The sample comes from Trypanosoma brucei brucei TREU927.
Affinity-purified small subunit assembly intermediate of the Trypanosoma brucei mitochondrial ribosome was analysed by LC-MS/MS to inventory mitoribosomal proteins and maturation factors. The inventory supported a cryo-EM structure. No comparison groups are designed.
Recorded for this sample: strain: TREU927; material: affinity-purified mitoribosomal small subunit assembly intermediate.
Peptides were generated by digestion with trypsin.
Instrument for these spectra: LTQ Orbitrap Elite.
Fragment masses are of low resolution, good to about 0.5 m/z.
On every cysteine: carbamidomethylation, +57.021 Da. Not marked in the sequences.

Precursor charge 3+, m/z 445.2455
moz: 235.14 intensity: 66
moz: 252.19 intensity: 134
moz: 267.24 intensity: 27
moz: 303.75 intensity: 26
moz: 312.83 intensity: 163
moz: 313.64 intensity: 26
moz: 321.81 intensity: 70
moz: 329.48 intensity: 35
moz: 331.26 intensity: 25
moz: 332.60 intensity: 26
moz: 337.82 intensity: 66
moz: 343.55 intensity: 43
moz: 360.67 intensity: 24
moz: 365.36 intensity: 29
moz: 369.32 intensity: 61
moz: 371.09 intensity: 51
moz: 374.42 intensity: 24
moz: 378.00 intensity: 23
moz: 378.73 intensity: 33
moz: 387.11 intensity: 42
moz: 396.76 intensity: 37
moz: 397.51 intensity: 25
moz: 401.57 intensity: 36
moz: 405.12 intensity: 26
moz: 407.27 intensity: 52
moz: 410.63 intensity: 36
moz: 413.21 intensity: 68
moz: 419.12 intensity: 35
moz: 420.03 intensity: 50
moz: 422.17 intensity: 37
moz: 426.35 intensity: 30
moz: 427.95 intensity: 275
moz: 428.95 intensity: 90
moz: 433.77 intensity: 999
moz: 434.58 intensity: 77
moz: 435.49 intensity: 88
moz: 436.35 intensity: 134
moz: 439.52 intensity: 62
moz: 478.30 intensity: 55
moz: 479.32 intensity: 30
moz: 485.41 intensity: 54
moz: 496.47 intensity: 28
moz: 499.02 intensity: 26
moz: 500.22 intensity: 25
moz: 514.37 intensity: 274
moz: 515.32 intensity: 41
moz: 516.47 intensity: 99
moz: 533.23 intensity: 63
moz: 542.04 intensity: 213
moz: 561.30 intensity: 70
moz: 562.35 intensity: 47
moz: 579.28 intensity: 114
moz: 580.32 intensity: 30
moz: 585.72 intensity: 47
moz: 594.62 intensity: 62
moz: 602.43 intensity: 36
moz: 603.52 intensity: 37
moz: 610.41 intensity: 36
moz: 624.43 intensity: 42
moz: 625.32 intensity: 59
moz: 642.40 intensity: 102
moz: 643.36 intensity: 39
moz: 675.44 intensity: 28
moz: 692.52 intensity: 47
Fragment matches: 514.37 y4+; 542.04 y9++; 312.83 y5-H2O++; 252.19 b2+; 579.28 b5+; 642.40 y5+; 413.21 y3+; 478.30 b4+; 692.52 b6+; 515.32 y4+ isotope; 643.36 y5+ isotope; 580.32 b5+ isotope
Putative peptide: NHLITLQTEHK
Estimated confidence: 99%
Runners-up: none
Elemental formula: C58H96N18O18 | Monoisotopic mass: 1332.7150 Da | Share of listed intensity explained: 26% | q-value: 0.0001 | Precursor neutral mass: 1332.715 Da